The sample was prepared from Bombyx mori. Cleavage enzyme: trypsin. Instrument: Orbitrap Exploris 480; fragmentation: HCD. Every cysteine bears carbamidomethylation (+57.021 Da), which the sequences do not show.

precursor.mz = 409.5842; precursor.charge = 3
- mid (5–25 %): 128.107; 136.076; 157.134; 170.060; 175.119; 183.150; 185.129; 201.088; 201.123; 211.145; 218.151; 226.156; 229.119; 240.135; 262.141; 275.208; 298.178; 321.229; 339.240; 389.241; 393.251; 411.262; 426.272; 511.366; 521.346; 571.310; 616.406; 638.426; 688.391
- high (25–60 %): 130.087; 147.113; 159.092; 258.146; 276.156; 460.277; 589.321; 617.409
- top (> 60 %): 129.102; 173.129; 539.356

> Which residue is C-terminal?
The residue is lysine (K).

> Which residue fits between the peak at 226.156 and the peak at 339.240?
Gap: 113.084 | Match: leucine or isoleucine (L/I) | Residue mass: 113.084

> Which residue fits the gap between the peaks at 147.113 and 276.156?
The residue mass of glutamate (E) is 129.043, which matches the gap of 129.043.

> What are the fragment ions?
y1 +K: 147.113
y2 +E: 276.156
y3 +I: 389.241
y4 +A: 460.277
y5 +E: 589.321
y6 +V: 688.391
b2 +KP: 226.156
b3 +L: 339.240
b4 +S: 426.272
b5 +L: 539.356
b6 +V: 638.426
y1-H2O: 129.102
y1-NH3: 130.087
y2-H2O: 258.146
y5-H2O: 571.310
b3-H2O: 321.229
b5-H2O: 521.346
a5: 511.366
AI-CO internal: 157.134
LS-CO internal: 173.129
PL-CO internal: 183.150
AI internal: 185.129
EA internal: 201.088
LS internal: 201.123
PL internal: 211.145
VE internal: 229.119
PLS internal: 298.178
PLSL internal: 411.262

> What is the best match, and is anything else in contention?
KPLSLVEAIEK [high]

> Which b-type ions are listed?
b2, b3, b4, b5 and b6.

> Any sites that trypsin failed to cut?
Missed sites: 0.

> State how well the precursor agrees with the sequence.
Theoretical m/z = 409.5833, thus error = +2.1 ppm.